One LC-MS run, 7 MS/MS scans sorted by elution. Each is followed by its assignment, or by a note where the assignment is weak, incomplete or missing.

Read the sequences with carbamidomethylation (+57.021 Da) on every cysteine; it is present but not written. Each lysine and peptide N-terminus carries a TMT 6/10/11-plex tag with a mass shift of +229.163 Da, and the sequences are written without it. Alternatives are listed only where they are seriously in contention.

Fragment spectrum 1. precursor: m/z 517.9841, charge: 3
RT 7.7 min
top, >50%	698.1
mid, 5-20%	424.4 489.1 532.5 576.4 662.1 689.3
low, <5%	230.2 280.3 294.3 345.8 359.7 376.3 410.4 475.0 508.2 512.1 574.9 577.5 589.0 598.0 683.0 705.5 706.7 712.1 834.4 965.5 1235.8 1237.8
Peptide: KMEESLK 99%
Mods: only the fixed ones; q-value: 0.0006; Protein match: Conserved oligomeric Golgi complex subunit 2 (COG2, Q14746); Species: Homo sapiens
Fragment matches:
294.3: b1^2
359.7: b2^2
376.3: y1
424.4: b3^2
489.1: b4^2
512.1: precursor-18^3
532.5: b5^2
576.4: y3
577.5: y3 isotope
589.0: b6^2
705.5: y4
834.4: y5
965.5: y6

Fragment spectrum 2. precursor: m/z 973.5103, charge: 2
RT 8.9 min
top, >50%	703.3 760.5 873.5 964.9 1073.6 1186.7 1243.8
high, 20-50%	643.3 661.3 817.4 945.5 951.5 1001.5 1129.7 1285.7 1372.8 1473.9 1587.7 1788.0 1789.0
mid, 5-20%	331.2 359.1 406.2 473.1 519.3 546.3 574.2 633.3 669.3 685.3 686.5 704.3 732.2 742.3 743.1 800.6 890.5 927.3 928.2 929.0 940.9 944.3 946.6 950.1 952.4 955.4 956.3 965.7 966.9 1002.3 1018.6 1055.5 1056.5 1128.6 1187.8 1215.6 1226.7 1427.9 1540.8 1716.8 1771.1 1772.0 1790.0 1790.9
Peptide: ENTSVLQQNPSLSGSR 99%
Mods: only the fixed ones; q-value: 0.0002; Protein match: Transcription initiation factor TFIID subunit 8 (TAF8, Q7Z7C8); Species: Homo sapiens
Fragment matches:
331.2: a1
359.1: b1
406.2: y4
473.1: b2
519.3: y5
546.3: a3
574.2: b3
633.3: a4
643.3: b4-18 or y12^2
661.3: b4
685.3: y7-18
703.3: y7
704.3: y7 isotope
742.3: b5-18
760.5: b5
800.6: y8-17
817.4: y8
873.5: b6
927.3: y9-18
945.5: y9
946.6: y9 isotope
964.9: precursor-18^2
1001.5: b7
1002.3: b7 isotope
1055.5: y10-18
1056.5: y10-17
1073.6: y10
1129.7: b8
1186.7: y11
1187.8: y11 isotope
1215.6: a9
1226.7: b9-17
1243.8: b9
1285.7: y12
1372.8: y13
1427.9: b11
1473.9: y14
1540.8: b12
1587.7: y15

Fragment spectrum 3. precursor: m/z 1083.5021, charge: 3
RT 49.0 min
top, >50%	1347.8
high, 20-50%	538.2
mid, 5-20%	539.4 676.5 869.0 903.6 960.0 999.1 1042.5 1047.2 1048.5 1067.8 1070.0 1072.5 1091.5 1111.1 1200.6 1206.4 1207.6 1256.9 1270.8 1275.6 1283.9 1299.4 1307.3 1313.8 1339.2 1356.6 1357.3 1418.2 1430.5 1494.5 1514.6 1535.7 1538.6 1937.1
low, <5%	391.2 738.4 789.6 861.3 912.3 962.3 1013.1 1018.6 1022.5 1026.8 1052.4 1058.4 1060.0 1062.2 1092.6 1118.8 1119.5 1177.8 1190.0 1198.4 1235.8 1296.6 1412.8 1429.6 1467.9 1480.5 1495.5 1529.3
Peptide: YGLLANTEDPTEMASLDSDEETVFESR 90%
Mods: only the fixed ones; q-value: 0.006; Protein match: Protein FAM174C (FAM174C, Q9BVV8); Species: Homo sapiens
Fragment matches:
391.2: y3
538.2: y4
676.5: b4
738.4: y6
861.3: b6
1070.0: b18^2
1091.5: b8
1092.6: b8 isotope
1198.4: y10
1206.4: b9
1207.6: b9 isotope
1275.6: a10
1296.6: y11-17
1429.6: b24^2
1494.5: b25^2

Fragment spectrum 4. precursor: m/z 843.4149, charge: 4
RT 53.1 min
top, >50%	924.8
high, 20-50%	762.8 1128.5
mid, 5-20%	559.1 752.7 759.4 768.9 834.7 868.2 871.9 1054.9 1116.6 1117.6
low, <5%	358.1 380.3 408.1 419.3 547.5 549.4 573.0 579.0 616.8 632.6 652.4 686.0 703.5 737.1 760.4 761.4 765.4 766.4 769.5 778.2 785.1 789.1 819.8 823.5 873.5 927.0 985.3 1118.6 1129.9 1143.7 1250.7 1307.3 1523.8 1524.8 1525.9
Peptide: NSCISGERGEEQSAIPYFPFIPDQPFR 90%
Mods: only the fixed ones; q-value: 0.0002; Protein match: Galectin-related protein (LGALSL, Q3ZCW2); Species: Homo sapiens
Fragment matches:
380.3: y6^2
559.1: y9^2
632.6: y10^2
759.4: y6
760.4: y6 isotope
762.8: y12^2
868.2: b14^2
924.8: b15^2
1054.9: b17^2
1116.6: y9
1117.6: y9 isotope
1128.5: b18^2
1523.8: y12
1524.8: y12 isotope

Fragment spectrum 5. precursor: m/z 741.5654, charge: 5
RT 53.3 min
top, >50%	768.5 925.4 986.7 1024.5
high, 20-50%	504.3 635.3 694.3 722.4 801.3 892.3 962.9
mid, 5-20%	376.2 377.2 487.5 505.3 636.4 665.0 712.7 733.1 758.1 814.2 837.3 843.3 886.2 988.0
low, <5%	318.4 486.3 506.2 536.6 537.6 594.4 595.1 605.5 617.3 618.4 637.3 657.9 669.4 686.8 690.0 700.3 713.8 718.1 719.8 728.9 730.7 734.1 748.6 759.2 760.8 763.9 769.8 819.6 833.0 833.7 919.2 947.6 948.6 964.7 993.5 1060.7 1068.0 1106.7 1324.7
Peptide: IRLDETDDPDDYGDRESGCSFVLALMQK 99%
Mods: only the fixed ones; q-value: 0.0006; Protein match: Calpain-1 catalytic subunit (CAPN1, P07384); Species: Homo sapiens
Fragment matches:
318.4: y3^2
376.2: y1
377.2: y1 isotope
486.3: y2-18
504.3: y2
505.3: y2 isotope
617.3: y3-18
635.3: y3
636.4: y3 isotope
700.3: b10^2
712.7: b16^3
748.6: y4
758.1: b11^2
819.6: y5
925.4: b14^2
1068.0: b16^2

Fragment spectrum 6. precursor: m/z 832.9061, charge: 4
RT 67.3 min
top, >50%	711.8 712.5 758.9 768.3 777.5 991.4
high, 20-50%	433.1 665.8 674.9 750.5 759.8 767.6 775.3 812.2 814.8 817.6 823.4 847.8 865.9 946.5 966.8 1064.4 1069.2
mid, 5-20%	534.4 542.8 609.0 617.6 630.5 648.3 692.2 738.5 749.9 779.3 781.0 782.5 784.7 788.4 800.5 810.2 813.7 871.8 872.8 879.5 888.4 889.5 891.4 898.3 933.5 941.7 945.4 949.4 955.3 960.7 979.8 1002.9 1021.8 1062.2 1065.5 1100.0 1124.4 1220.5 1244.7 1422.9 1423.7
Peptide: DEMGLSSDPNFMLQWNPFVDGANTGK 90%
Mods: only the fixed ones; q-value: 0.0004; Protein match: Mitogen-activated protein kinase kinase kinase kinase 5 (MAP4K5, Q9Y4K4); Species: Homo sapiens
Fragment matches:
433.1: y2
534.4: y3
648.3: y4
674.9: y11^2
711.8: b11^2
775.3: b5
777.5: b12^2
888.4: y14^2
891.4: y7
898.3: b14^2
949.4: b7
991.4: b15^2
1064.4: b8
1065.5: b8 isotope

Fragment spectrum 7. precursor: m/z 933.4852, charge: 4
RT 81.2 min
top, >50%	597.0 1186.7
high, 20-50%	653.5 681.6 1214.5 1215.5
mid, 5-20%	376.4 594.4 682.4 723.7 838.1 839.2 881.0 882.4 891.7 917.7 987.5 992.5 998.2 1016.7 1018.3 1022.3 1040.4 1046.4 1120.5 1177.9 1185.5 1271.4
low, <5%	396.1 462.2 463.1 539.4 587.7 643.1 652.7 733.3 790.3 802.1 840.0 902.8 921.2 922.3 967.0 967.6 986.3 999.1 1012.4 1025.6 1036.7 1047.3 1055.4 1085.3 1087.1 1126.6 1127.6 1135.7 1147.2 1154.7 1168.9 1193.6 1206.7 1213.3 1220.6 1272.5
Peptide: TAIAM(+15.99)GMAQALGPDTPFTAIAGSEIFSLEMSK 80%; or TAIAMGM(+15.99)AQALGPDTPFTAIAGSEIFSLEMSK 5%
Protein match: RuvB-like 2 (RUVBL2, Q9Y230); Species: Homo sapiens
Fragment matches for the leading candidate:
376.4: y1
594.4: y3
681.6: b12^2
838.1: b15^2
992.5: b8
1120.5: b9
1185.5: y20^2
1214.5: y21^2

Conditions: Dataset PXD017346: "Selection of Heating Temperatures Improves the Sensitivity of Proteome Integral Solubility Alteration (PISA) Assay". The sample analysed here came from Homo sapiens. The study evaluates how the choice of heating temperatures affects the sensitivity of the proteome integral solubility alteration (PISA) thermal shift assay. Human cell line lysate was treated with a ligand (here 10 mM NAD) or control, heated at selected temperatures (52 and 54 °C), and the soluble fractions were compared by TMT-based quantitative proteomics. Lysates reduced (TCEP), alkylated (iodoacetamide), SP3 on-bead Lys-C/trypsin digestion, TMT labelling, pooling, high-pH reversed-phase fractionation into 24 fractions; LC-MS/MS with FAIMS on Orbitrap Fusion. The sample: material: cell line lysate. enzyme=trypsin. Data were collected with CID fragmentation on Orbitrap Fusion. Fragment m/z values are accurate only to about 0.5.